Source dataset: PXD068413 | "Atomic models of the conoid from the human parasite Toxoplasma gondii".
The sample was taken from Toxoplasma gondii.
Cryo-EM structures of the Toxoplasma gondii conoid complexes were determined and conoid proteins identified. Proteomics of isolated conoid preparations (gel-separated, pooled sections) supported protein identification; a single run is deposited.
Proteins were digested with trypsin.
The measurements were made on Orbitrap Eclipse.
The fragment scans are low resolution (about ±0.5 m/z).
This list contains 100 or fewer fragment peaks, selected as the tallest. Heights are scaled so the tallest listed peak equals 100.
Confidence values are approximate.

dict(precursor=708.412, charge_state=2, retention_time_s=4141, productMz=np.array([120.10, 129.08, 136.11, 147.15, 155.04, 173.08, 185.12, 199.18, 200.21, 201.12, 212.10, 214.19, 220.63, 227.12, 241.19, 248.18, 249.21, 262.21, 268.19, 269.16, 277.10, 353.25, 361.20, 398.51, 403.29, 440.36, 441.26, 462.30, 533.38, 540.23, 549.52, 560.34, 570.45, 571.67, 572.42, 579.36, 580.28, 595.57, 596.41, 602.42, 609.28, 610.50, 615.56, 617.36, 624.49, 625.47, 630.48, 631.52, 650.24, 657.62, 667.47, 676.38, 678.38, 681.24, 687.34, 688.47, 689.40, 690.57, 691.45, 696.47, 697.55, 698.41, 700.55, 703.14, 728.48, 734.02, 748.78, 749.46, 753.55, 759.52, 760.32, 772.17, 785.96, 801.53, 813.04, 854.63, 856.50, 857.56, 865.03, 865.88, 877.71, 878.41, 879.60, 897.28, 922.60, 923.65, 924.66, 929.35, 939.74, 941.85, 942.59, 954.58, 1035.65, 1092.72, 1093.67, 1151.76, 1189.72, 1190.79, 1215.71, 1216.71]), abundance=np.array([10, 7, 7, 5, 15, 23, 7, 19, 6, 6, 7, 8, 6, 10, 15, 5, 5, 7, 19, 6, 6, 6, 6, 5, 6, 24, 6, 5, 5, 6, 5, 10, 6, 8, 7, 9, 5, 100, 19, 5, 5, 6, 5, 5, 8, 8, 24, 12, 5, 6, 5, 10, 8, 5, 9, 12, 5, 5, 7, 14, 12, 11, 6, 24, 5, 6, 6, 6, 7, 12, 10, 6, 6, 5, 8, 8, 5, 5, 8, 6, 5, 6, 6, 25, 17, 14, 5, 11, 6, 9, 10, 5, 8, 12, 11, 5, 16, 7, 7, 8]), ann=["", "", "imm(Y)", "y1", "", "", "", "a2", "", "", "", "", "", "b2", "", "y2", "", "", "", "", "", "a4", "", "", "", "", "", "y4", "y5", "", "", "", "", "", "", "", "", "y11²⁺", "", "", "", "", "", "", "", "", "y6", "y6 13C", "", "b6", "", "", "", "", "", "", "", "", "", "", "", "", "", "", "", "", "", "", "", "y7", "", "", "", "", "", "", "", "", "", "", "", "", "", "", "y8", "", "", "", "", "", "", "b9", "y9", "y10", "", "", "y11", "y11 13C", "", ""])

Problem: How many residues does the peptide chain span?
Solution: 13 residues long.

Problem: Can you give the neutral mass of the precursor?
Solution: The value is 1414.809 Da, the product of (m/z − 1.00728) and 2.

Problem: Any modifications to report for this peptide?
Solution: None.

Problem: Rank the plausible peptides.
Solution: LIPGLYEPATLTK
Estimated confidence: firm, 99%